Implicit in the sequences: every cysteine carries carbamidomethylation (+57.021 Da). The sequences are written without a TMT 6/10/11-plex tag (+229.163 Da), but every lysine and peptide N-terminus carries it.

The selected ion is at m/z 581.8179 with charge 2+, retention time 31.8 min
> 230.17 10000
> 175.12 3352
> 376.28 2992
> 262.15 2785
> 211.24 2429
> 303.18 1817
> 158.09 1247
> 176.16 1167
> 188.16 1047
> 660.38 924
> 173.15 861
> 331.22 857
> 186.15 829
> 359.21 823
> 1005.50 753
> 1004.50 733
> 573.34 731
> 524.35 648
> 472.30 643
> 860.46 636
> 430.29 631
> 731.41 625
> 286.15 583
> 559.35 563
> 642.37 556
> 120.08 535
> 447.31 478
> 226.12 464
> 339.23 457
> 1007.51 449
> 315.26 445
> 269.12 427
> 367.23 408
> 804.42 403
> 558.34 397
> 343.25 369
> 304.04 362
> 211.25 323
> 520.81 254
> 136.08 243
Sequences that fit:
1. ELTSAEQR - 99%
Modified residues: only the fixed ones | Molecular formula: C45[13C]4H84N13[15N]O18 | Calculated monoisotopic mass: 1161.6193 Da | Mass error: +1.7 ppm | Backbone bonds with an ion: 7 of 7 | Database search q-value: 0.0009 | Source protein: Golgb1 protein (Golgb1, B2RWW2) | Residues: 289-296 | Protein's organism: Mus musculus | Precursor neutral mass: 1161.621 Da
What each peak is: 230.17 tag ion, 175.12 y1, 303.18 y2, 158.09 y1-NH3, 660.38 b4, 331.22 a1, 359.21 b1, 573.34 b3, 472.30 b2, 860.46 b6, 731.41 b5, 286.15 y2-NH3, 642.37 b4-H2O, 804.42 y7

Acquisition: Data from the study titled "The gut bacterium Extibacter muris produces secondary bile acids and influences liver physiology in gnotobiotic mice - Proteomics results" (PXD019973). The sample is from Mus musculus. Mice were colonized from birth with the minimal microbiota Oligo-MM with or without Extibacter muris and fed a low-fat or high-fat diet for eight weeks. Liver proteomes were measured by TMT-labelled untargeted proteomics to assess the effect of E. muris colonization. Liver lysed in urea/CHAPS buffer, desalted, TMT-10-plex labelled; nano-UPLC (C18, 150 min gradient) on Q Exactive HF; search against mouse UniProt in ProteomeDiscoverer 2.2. The sample: material: liver. The enzyme used for digestion was trypsin. The instrument in this experiment was Q Exactive HF.